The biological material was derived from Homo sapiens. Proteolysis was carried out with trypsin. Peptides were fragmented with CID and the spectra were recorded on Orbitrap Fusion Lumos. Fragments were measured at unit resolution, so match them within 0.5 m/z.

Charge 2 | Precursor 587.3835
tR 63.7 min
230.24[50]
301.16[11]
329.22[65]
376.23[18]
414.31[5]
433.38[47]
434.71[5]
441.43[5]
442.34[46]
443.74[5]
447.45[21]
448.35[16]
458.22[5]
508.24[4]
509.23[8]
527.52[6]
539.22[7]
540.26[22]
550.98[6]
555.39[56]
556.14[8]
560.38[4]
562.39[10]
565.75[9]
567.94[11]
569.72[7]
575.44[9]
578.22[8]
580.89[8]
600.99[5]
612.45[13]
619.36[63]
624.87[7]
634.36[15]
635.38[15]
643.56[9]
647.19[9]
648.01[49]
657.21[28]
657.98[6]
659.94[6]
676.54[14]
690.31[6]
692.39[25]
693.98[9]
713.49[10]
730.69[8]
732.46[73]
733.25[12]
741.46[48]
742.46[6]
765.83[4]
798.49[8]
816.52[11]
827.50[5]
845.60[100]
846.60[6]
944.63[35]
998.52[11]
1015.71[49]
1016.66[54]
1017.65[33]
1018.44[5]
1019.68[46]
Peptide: (tmt)-VILGEGK(tmt)
Probability: 99%
Modifications: a TMT 6/10/11-plex tag on the N-terminus and a TMT 6/10/11-plex tag on K7
Chemical formula: C48[13C]8H98N10[15N]2O14
Theoretical neutral mass: 1172.7535 Da
Precursor error: -0.9 ppm
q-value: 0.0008
Neutral mass: 1172.752 Da
Order not fixed by the main ion series: none
Fragment assignments:
y6 845.60
y5 732.46
b1 329.22
y4 619.36
b3 555.39
b5 741.46
y2 433.38
b2 442.34
y1 376.23
b4 612.45
a1 or y4-H2O++ 301.16
y3 562.39
a5 713.49
b6 798.49
precursor-H2O++ 578.22
a3 527.52
y6 13C 846.60
b5 13C 742.46
a2 414.31
y6-H2O 827.50